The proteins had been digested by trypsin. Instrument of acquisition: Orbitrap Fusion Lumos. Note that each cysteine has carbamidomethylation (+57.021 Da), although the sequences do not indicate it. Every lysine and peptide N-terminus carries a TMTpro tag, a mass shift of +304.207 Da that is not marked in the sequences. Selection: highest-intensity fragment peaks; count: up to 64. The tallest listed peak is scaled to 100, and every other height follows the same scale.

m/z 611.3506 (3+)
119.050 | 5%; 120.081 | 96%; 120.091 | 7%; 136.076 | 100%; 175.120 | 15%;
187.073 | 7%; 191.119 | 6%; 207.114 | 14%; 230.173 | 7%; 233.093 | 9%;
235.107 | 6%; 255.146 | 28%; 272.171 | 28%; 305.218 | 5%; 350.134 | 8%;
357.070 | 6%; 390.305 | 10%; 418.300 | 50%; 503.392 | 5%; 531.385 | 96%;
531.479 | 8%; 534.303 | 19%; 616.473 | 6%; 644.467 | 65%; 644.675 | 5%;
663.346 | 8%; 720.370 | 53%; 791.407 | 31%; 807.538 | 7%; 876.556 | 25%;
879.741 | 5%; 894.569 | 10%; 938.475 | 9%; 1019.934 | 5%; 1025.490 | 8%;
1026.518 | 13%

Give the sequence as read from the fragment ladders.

Converting the precursor at m/z 611.3506 (3+) to neutral mass gives 1831.030 Da.

With water plus a proton (19.018) as the starting point, the y ladder from the C-terminus reads:
y1 175.120: +156.102 = R
y2 272.171: +97.051 = P
y4 534.303: +262.132 = a gap consistent with V + Y
y5 663.346: +129.043 = E
y6 720.370: +57.024 = G
y7 791.407: +71.037 = A
y8 938.475: +147.068 = F
y9 1025.490: +87.015 = S
What is left from the last y ion to MH+: 806.55 = a gap that this step does not resolve

Series: b; read from: N-terminus; start: a proton (1.007):
b1 418.300: +417.293 = L/I with the terminal +304.21
b2 531.385: +113.085 = L/I
b3 644.467: +113.082 = L/I
b4 807.538: +163.071 = Y
b5 894.569: +87.031 = S

Combined: LLLYSFAGE[gap 262.132]PR. These steps give only the mass of each gap. L = Leu or Ile.

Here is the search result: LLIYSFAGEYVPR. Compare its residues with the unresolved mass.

262.132 = YV (calculated 262.132)
Peptide mass: 1831.020 Da (calculated).

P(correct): 0.99
Identified fragments: 175.120 y1; 272.171 y2; 534.303 y4; 663.346 y5; 720.370 y6; 791.407 y7; 938.475 y8; 1025.490 y9; 418.300 b1; 531.385 b2; 644.467 b3; 807.538 b4; 894.569 b5; 255.146 y2-NH3; 876.556 b5-H2O; 390.305 a1; 503.392 a2; 616.473 a3; 187.073 internal-GE; 207.114 internal-SF-CO; 235.107 internal-SF; 350.134 internal-GEY; 120.081 F immonium; 136.076 Y immonium; 305.218 tag ion